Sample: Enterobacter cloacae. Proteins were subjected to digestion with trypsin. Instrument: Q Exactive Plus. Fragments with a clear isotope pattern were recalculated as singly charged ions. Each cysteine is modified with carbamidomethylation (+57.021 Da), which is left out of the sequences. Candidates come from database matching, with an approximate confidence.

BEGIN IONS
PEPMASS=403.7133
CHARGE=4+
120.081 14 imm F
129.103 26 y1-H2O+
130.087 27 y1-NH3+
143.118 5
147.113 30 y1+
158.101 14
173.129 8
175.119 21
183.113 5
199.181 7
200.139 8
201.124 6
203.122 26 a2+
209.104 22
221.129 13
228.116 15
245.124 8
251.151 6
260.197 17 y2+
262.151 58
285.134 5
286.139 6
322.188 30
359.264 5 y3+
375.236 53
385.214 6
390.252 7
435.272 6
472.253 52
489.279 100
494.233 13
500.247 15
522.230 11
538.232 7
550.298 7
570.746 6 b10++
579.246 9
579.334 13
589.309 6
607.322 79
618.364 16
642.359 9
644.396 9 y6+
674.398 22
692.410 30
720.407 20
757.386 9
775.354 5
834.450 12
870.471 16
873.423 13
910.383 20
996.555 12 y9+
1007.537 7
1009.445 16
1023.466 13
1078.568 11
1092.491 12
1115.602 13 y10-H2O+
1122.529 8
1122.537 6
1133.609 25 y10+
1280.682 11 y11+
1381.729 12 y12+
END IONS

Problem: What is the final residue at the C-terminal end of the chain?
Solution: It is lysine (K).

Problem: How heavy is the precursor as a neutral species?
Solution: Computed: 1610.824 Da. Method: (m/z − 1.00728) × 4.

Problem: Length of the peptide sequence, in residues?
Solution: The peptide has 14 residues.

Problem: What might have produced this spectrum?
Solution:
#1 MVTFHTNHGDIVIK (prob. 0.99)

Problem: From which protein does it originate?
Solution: Peptidyl-prolyl cis-trans isomerase (DN595_00350, A0AB37VN59), residues 1 to 14 (shared; other genes: 3).

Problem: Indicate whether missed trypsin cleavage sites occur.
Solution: Count: 0.

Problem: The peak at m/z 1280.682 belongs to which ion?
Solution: The m/z 1280.682 peak is y11+, meaning the last 11 residues (FHTNHGDIVIK), charge 1+.

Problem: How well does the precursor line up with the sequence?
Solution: The calculated value is m/z 403.7133, and the resulting error is +0.1 ppm.